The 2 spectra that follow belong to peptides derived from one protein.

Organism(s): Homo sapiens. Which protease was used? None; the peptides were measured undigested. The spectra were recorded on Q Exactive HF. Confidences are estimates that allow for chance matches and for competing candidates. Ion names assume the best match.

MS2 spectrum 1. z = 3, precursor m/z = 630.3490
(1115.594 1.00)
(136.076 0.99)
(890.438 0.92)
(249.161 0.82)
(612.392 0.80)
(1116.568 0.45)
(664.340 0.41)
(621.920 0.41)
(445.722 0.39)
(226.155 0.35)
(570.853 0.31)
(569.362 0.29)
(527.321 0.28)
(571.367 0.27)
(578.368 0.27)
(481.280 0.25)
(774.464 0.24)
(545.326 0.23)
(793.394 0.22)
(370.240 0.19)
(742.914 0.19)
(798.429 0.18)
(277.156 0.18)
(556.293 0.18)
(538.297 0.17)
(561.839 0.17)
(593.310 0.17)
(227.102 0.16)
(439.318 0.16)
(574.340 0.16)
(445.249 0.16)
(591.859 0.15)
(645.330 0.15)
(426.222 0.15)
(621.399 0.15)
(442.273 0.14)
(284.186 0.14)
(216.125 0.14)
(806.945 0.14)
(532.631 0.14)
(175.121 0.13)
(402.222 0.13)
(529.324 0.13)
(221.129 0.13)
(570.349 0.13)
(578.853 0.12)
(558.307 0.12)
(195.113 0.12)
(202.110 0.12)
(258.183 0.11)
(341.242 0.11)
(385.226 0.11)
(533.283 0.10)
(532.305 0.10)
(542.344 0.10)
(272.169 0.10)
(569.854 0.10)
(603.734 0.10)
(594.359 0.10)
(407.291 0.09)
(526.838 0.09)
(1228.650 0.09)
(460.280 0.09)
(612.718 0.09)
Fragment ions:
| m/z | ion |
|---|---|
| 175.121 | y1 |
| 272.169 | y2 |
| 593.310 | y5 |
| 664.340 | y6 |
| 793.394 | y7 |
| 890.438 | y8 |
| 445.722 | y8++ |
| 1115.594 | y10 |
| 558.307 | y10++ |
| 1228.650 | y11 |
| 742.914 | y14++ |
| 806.945 | y15++ |
| 538.297 | y15+++ |
| 277.156 | b2 |
| 774.464 | b7 |
| 798.429 | y15-NH3++ |
| 249.161 | a2 |
| 226.155 | internal-PK |
| 227.102 | internal-PE |
| 136.076 | imm Y |
Peptide call: YLQGAKIPKPEASFSPR, firm

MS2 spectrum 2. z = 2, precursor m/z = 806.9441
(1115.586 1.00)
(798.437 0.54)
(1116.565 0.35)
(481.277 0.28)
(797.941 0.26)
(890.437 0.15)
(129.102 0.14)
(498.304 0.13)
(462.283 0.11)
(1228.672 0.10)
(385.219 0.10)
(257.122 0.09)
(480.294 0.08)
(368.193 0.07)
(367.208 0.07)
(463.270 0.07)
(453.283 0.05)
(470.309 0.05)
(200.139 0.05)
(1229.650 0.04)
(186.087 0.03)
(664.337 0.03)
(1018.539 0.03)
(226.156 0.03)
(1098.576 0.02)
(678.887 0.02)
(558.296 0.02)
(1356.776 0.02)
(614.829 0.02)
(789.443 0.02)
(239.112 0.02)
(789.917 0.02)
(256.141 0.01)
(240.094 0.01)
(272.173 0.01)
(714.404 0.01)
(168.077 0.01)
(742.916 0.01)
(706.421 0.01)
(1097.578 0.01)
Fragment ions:
| m/z | ion |
|---|---|
| 272.173 | y2 |
| 664.337 | y6 |
| 890.437 | y8 |
| 1018.539 | y9 |
| 1115.586 | y10 |
| 558.296 | y10++ |
| 1228.672 | y11 |
| 1356.776 | y12 |
| 678.887 | y12++ |
| 714.404 | y13++ |
| 742.916 | y14++ |
| 186.087 | b2 |
| 257.122 | b3 |
| 385.219 | b4 |
| 498.304 | b5 |
| 1097.578 | y10-H2O |
| 168.077 | b2-H2O |
| 239.112 | b3-H2O |
| 240.094 | b3-NH3 |
| 367.208 | b4-H2O |
| 368.193 | b4-NH3 |
| 480.294 | b5-H2O |
| 481.277 | b5-NH3 |
| 706.421 | b7-NH3 |
| 470.309 | a5 |
| 797.941 | p-H2O++ |
| 798.437 | p-NH3++ |
| 200.139 | internal-AK |
| 226.156 | internal-PK |
Peptide call: QGAKIPKPEASFSPR, firm

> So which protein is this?
Inter-alpha-trypsin inhibitor heavy chain H4 (ITIH4, Q14624).

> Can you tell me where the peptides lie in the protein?
YLQGAKIPKPEASFSPR (628-644), QGAKIPKPEASFSPR (630-644).

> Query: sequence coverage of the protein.
2% coverage, from 17 of 930 residues.